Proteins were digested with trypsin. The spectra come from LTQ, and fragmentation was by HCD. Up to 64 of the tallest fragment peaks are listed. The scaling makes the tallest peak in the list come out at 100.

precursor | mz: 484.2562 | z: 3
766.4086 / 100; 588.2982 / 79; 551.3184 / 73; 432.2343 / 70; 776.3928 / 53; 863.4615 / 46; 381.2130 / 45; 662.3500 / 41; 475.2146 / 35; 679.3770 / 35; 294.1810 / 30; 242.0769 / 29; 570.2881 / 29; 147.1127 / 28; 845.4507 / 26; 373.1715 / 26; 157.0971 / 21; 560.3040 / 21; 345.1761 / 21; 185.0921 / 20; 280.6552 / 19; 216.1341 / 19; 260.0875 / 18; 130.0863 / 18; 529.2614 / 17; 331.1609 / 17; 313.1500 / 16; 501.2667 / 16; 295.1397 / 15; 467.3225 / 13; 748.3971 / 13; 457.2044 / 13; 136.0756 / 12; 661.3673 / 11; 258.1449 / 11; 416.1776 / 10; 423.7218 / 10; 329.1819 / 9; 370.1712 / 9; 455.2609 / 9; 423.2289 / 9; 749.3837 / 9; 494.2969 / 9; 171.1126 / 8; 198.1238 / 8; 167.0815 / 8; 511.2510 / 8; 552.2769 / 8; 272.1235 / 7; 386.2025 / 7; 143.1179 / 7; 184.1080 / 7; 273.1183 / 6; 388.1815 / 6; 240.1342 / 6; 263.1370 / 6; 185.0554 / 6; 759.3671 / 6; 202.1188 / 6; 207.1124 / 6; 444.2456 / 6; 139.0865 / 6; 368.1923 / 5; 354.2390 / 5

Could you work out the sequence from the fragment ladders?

Given a precursor m/z of 484.2562 and a charge of 3+, the neutral mass equals 1449.747 Da.

y ladder, starting at 19.018 for water plus a proton, read from the C-terminus:
y1 147.1127: +128.0949 = K
y2 294.1810: +147.0683 = F
y3 381.2130: +87.0320 = S
y4 494.2969: +113.0839 = L/I
y5 551.3184: +57.0215 = G
y6 679.3770: +128.0586 = Q
y7 766.4086: +87.0316 = S
y8 863.4615: +97.0529 = P
From the final y ion to the full peptide (MH+): 587.29 = a stretch that the mass alone does not identify

We read the b series from the N-terminus, starting from a proton (1.007):
b2 216.1341: +215.1268 = a gap consistent with K + S
b3 331.1609: +115.0268 = D
b5 475.2146: +144.0537 = a gap consistent with G + S
b6 588.2982: +113.0836 = L/I

That gives {215.1268}D{144.0537}LPSQGLSFK; these steps do not settle the rest. L stands for leucine or isoleucine, which have the same mass.

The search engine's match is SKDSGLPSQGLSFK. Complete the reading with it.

SK weighs 215.127, for the gap of 215.1268.
SG weighs 144.053, for the gap of 144.0537.
Its calculated mass is 1449.746 Da, and the precursor gives 1449.747.

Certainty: 98%
Labelled peaks:
766.4086: y7
588.2982: b6
551.3184: y5
432.2343: y8^2
863.4615: y8
381.2130: y3
662.3500: y6-17
475.2146: b5
679.3770: y6
294.1810: y2
242.0769: int. DSG-18
570.2881: b6-18
147.1127: y1
845.4507: y8-18
373.1715: int. DSGL
157.0971: int. PS-28
560.3040: a6
185.0921: int. PS
216.1341: b2
260.0875: int. DSG
130.0863: y1-17
331.1609: b3
313.1500: b3-18
748.3971: y7-18
457.2044: b5-18
661.3673: y6-18
258.1449: int. SGL
423.7218: y8-17^2
370.1712: int. PSQG
423.2289: y8-18^2
749.3837: y7-17
494.2969: y4
171.1126: int. GL
198.1238: b2-18
167.0815: int. PS-18
386.2025: int. SQGL
143.1179: int. GL-28
273.1183: int. SQG
388.1815: int. KDSG
240.1342: int. SGL-18